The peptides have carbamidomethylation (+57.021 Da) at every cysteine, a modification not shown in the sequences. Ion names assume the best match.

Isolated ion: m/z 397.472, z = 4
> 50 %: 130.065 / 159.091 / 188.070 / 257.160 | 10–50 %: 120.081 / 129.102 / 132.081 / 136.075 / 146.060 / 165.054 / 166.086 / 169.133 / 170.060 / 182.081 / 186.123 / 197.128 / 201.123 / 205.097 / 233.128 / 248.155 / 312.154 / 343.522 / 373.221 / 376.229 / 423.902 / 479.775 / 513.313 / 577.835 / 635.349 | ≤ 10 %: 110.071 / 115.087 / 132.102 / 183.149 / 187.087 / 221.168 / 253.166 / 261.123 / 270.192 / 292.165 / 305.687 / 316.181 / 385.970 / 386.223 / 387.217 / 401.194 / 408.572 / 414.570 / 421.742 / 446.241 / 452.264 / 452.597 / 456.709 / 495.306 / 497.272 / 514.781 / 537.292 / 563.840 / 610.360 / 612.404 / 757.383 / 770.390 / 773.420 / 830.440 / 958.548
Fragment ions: 136.075 Imm-Y, 159.091 Imm-W, 187.087 y1-H2O, 205.097 y1, 248.155 b4-H2O++, 253.166 b2-NH3, 257.160 b4++, 270.192 b2, 305.687 b5++, 312.154 int(PVD), 387.217 b6++, 423.902 b11+++, 446.241 int(PYGK), 479.775 b8++, 495.306 b4-H2O, 513.313 b4, 577.835 b10++, 610.360 b5, 635.349 b11++, 773.420 b6, 830.440 b7, 958.548 b8
Likeliest peptide: LRKDPYGKPVDIW - 0.50; else LRKDPYGKPVDLW - 0.50
Mass alone cannot separate the I and L versions.
Precursor neutral mass: 1585.859 Da

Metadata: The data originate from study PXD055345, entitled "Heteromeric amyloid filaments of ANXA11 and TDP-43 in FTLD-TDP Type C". Origin (species): Homo sapiens. Conditions of this sample: material: prefrontal cortex, sarkosyl-insoluble filament extract; clinical group: FTLD-TDP type C; extract: sarkosyl-insoluble, chymotrypsin digest; fraction: 1. The proteins had been digested by chymotrypsin. The mass spectrometer used was Q Exactive Plus, with HCD as the fragmentation method.